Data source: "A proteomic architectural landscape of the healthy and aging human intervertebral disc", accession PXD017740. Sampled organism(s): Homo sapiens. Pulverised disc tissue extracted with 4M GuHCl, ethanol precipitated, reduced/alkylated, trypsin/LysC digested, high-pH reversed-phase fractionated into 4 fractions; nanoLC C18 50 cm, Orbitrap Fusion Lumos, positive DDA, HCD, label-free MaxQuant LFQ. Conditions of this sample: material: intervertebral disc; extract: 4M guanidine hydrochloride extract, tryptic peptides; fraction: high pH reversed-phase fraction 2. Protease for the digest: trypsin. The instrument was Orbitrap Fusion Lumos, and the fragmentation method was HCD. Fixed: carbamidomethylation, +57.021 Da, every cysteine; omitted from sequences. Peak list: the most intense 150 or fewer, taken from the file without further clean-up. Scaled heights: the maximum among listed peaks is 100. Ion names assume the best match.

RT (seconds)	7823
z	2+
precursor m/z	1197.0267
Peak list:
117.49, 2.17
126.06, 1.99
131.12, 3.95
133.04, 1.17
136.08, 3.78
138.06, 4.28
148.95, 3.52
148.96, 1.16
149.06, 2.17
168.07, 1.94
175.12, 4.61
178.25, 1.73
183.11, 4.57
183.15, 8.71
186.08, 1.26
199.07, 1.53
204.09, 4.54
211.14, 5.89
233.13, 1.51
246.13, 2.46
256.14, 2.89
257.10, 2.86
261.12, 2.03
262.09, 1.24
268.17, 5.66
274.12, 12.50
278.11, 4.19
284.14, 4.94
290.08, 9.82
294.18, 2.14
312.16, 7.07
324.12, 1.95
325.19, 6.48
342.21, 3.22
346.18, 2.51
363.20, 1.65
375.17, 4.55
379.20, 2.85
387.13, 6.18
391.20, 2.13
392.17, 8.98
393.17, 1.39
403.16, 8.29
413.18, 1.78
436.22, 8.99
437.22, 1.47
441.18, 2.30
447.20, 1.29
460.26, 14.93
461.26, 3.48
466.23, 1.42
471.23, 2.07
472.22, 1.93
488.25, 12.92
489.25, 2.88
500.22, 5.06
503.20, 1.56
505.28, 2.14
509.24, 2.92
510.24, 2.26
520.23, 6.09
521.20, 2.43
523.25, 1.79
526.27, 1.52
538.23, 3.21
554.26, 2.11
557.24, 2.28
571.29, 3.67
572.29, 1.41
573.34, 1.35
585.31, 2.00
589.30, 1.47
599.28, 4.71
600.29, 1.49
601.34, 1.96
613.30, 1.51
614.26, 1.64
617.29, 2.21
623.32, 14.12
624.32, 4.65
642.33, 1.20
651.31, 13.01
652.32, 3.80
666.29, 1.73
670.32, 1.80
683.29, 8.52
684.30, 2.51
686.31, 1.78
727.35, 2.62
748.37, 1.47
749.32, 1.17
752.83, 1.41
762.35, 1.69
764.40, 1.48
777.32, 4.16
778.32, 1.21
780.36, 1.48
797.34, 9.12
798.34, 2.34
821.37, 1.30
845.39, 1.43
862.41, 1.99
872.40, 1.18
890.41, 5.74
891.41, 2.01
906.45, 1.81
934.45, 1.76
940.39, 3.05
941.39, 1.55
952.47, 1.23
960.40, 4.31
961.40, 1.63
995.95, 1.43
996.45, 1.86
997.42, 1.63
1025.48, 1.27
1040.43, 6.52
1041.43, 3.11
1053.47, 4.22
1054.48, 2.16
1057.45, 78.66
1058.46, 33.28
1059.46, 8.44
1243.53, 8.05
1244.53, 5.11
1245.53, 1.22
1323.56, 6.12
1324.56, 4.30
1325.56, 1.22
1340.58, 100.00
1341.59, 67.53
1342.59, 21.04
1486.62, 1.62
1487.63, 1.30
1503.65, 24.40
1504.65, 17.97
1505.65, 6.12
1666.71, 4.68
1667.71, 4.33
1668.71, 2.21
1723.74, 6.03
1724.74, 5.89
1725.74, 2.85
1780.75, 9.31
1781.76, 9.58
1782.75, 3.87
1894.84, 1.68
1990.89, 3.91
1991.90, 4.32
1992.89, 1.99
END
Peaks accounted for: 175.12 y1; 392.17 y3; 520.23 y4; 683.29 y5; 797.34 y6; 960.40 y7; 1057.45 y8; 1243.53 y9; 1340.58 y10; 1503.65 y11; 1666.71 y12; 1723.74 y13; 1780.75 y14; 1990.89 y16; 995.95 y16++; 274.12 b2; 403.16 b3; 500.22 b4; 613.30 b5; 670.32 b6; 727.35 b7; 890.41 b8; 1053.47 b9; 503.20 y4-NH3; 1040.43 y8-NH3; 1323.56 y10-NH3; 1486.62 y11-NH3; 872.40 b8-H2O; 246.13 a2; 375.17 a3; 472.22 a4; 585.31 a5; 642.33 a6; 862.41 a8; 1025.48 a9; 183.15 internal-PL-CO; 211.14 internal-PL; 233.13 internal-YP-CO; 256.14 internal-PW-CO; 261.12 internal-YP; 262.09 internal-CE-CO; 268.17 internal-PLG; 278.11 internal-YN; 284.14 internal-PW; 290.08 internal-CE; 325.19 internal-PLGG; 387.13 internal-CEP; 391.20 internal-LGGY; 441.18 internal-YNY; 447.20 internal-YPW; 488.25 internal-PLGGY; 538.23 internal-PYNY; 651.31 internal-PLGGYY; 666.29 internal-PYNYQ; 821.37 internal-PWPYNY; 133.04 imm C(cam); 136.08 imm Y; 393.17 y3 M+1; 489.25 internal-PLGGY M+1; 652.32 internal-PLGGYY M+1; 684.30 y5 M+1; 798.34 y6 M+1; 891.41 b8 M+1; 961.40 y7 M+1; 996.45 y16++ M+1; 1041.43 y8-NH3 M+1; 1054.48 b9 M+1; 1058.46 y8 M+1; 1059.46 y8 M+2; 1244.53 y9 M+1; 1245.53 y9 M+2; 1324.56 y10-NH3 M+1; 1325.56 y10-NH3 M+2; 1341.59 y10 M+1; 1342.59 y10 M+2; 1487.63 y11-NH3 M+1; 1504.65 y11 M+1; 1505.65 y11 M+2; 1667.71 y12 M+1; 1668.71 y12 M+2; 1724.74 y13 M+1; 1725.74 y13 M+2; 1781.76 y14 M+1; 1782.75 y14 M+2; 1991.90 y16 M+1; 1992.89 y16 M+2
Peptide matches:
- ICEPLGGYYPWPYNYQGCR, probability 99%
Mods: only the fixed ones | Calculated mass: 2392.0405 Da | Share of listed intensity explained: 79% | Bonds covered: 16 of 18 | Protein: Leukocyte cell-derived chemotaxin 1 (CNMD, O75829) | Species: Homo sapiens | Order taken from the database: I1-C2, G17-C18